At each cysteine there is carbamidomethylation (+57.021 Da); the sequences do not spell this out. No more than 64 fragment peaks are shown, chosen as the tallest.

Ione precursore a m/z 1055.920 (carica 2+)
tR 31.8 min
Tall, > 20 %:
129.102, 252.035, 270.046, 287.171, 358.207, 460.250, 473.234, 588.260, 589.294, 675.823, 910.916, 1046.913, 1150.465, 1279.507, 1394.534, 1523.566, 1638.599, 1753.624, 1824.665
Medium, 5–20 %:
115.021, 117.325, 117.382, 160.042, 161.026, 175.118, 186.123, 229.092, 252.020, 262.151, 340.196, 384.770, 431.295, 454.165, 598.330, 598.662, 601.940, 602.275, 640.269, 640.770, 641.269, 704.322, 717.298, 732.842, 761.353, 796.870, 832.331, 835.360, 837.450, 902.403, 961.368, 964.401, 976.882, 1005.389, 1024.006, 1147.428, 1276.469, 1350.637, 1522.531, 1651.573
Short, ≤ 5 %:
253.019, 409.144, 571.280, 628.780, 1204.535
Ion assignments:
ion	m/z
y1	175.118
int. GK	186.123
y2	262.151
b3	287.171
b4-H2O	340.196
b4	358.207
y4	460.250
b5	473.234
y5-H2O	571.280
b6	588.260
y5	589.294
y6	704.322
b7	717.298
b8	832.331
y7	835.360
b9	961.368
y8	964.401
y17(2+)	976.882
y18(2+)	1005.389
precursor-H2O(2+)	1046.913
b11	1147.428
y10	1150.465
b12	1276.469
y11	1279.507
y12	1394.534
b14	1522.531
y13	1523.566
y14	1638.599
b15	1651.573
y15	1753.624
y16	1824.665
Peptide call: TGKADDEDEGEEMDEPTSR
Posterior probability: 99%
Mods: none
Chemical formula: C81H127N23O41S
Monoisotopic mass: 2109.8281 Da
Matched intensity: 54%

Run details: Recorded for this sample: organism: Brassica napus; material: rapeseed protein isolate; extract: alkaline extraction, acid precipitation, soluble at pH 7.2, ultrafiltration 3 kDa. Protease: trypsin. How were the spectra acquired? On Orbitrap Exploris 480, using HCD.